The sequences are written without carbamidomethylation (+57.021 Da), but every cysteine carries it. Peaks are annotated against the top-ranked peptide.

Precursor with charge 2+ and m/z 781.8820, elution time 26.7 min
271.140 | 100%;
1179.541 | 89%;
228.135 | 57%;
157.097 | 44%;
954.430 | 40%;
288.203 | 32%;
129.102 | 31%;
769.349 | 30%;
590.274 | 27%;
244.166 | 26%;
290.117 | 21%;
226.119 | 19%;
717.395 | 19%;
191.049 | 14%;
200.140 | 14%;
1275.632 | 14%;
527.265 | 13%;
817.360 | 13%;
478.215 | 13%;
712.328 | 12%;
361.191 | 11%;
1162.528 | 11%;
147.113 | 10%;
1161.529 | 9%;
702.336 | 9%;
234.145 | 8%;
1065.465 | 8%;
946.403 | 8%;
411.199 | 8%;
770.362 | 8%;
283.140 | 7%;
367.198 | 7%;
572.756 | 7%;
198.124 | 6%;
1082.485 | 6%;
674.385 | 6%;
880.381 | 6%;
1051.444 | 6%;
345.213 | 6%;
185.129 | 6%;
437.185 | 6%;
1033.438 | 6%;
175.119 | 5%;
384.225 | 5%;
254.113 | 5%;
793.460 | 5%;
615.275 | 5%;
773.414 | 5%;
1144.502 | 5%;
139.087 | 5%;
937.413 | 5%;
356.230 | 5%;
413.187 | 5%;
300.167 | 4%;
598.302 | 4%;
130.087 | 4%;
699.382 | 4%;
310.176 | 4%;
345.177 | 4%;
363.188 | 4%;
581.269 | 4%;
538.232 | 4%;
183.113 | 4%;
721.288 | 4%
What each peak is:
mz,ion
129.102,a1
130.087,y1-NH3
147.113,y1
157.097,b1
198.124,internal PQ-CO
200.140,internal NL-CO
226.119,internal PQ
228.135,internal NL
234.145,y2
254.113,b2-NH3
271.140,b2
283.140,internal PQG
345.177,y3-H2O
356.230,a3
363.188,y3
367.198,b3-NH3
384.225,b3
411.199,internal PQGQ
478.215,y4
581.269,y11-H2O++
590.274,y11++
615.275,y5
712.328,y6
769.349,y7
880.381,y8-NH3
954.430,y9
1065.465,y10-NH3
1082.485,y10
1161.529,y11-H2O
1162.528,y11-H2O isotope
1179.541,y11
Top hit: (carb)-LNLPQGQGPHDESK - 99%
Mods: carbamylation on the N-terminus; Theoretical neutral mass: 1561.7485 Da; Share of listed intensity explained: 67%; Protein: DnaJ homolog subfamily C member 13 (DNAJC13, O75165); Taxon: Homo sapiens; Precursor neutral mass: 1561.749 Da

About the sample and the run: In terms of species, the sample is from Homo sapiens. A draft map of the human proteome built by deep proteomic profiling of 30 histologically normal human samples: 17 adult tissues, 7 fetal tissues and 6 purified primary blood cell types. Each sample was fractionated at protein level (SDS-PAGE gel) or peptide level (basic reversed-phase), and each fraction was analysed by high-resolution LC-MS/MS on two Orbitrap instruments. Sample conditions: clinical group: histologically normal; time: adult; material: monocytes; extract: basic reversed-phase peptide fractionation; method: basic reversed-phase fractionation, LTQ Orbitrap Elite; fraction: 20. The fragmentation method was HCD.